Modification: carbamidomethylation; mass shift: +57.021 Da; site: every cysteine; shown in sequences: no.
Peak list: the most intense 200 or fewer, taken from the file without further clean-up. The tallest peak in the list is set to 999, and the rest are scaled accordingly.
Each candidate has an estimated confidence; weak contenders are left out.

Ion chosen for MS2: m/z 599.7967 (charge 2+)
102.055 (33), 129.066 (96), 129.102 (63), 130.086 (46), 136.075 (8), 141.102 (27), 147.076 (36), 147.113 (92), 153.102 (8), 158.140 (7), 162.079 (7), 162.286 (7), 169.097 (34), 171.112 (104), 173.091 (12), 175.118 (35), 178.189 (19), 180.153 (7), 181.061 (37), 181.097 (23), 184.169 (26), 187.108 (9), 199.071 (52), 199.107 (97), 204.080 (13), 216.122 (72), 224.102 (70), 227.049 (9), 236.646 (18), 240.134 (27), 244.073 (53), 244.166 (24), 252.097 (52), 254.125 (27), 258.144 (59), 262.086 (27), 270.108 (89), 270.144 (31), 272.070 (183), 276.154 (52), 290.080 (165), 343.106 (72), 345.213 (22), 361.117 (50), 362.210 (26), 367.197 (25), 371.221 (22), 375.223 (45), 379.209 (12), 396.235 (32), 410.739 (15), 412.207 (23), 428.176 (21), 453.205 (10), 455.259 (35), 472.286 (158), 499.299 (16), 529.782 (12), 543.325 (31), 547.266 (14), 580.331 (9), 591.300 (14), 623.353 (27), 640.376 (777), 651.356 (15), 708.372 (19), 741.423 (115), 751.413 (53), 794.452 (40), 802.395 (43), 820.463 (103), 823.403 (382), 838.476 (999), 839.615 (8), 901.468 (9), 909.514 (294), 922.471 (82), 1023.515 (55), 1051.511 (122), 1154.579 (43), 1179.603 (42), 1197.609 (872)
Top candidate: ECAPTPAPVTR
Chance of being right: 99%
Modified residues: only the fixed ones; Chemical formula: C50H83N15O17S; Calculated mass: 1197.5812 Da; Explained intensity: 53%; Bonds covered: 7 of 10; Precursor neutral mass: 1197.579 Da; Order not fixed by the main ion series: E1-C2, P8-T10
Labelled peaks: 175.118: y1, 472.286: y4, 543.325: y5, 640.376: y6, 741.423: y7, 838.476: y8, 909.514: y9, 455.259: y9^2+, 290.080: b2, 361.117: b3, 623.353: y6-NH3, 362.210: y7-H2O^2+, 820.463: y8-H2O, 410.739: y8-H2O^2+, 272.070: b2-H2O, 343.106: b3-H2O, 102.055: a1, 262.086: a2, 141.102: AP-CO internal, 169.097: AP internal, 171.112: PT-CO internal, 181.097: PT-H2O internal, 199.107: PT internal, 270.144: APT internal, 367.197: APTP internal

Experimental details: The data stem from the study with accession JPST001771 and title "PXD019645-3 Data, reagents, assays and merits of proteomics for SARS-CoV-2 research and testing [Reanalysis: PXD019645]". Proteolytic enzyme: trypsin. Acquisition was done on Orbitrap Fusion Lumos.